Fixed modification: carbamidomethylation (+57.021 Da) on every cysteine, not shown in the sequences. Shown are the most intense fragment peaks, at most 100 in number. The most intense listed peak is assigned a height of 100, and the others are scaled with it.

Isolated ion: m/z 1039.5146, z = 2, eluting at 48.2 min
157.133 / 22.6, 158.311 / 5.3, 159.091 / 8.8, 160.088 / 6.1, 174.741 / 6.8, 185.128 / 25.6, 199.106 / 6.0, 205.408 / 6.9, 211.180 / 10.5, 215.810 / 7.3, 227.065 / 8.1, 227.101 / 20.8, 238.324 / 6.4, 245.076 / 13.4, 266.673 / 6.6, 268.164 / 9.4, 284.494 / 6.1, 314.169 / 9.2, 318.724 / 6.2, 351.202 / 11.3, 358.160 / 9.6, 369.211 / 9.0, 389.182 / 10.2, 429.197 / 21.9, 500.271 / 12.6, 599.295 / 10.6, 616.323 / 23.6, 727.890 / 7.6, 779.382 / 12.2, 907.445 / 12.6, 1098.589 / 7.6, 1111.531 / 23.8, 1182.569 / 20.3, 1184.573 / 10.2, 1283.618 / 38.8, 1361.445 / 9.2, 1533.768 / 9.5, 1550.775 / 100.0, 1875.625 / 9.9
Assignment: ALEDVPGITAGFQYPVNMR - 0.99
Modified residues: none; Error: -7.5 ppm; Explained intensity: 68%; Backbone bonds with an ion: 10 of 18; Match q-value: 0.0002; From protein: Heavy metal efflux pump, CzcA family (Fjoh_4462, A5FBE9); Protein positions: 657-675; Protein's organism: Flavobacterium johnsoniae; Observed mass: 2077.015 Da
Marked peaks:
157.133 a2
185.128 b2
227.065 ED-18 internal
245.076 ED internal
268.164 PGI internal
314.169 b3
358.160 LED internal
369.211 PGIT internal
389.182 QYP internal
429.197 b4
599.295 y5-17
616.323 y5
779.382 y6
907.445 y7
1111.531 y9
1182.569 y10
1283.618 y11
1550.775 y14

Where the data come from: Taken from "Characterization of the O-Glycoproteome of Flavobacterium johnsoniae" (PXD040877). The sample originates from Flavobacterium johnsoniae UW101. The study characterises the O-glycoproteome of the gliding Bacteroidota bacterium Flavobacterium johnsoniae, identifying glycosylation sites and the major glycan structure. Cells were fractionated into membrane (cell envelope), soluble and culture fluid fractions. Each fraction was separated by SDS-PAGE into 12 bands and analysed. Recorded for this sample: strain: UW101; extract: SDS-PAGE gel bands, trypsin digest. The peptides come from proteins digested with trypsin. These spectra were measured on Orbitrap Fusion Lumos.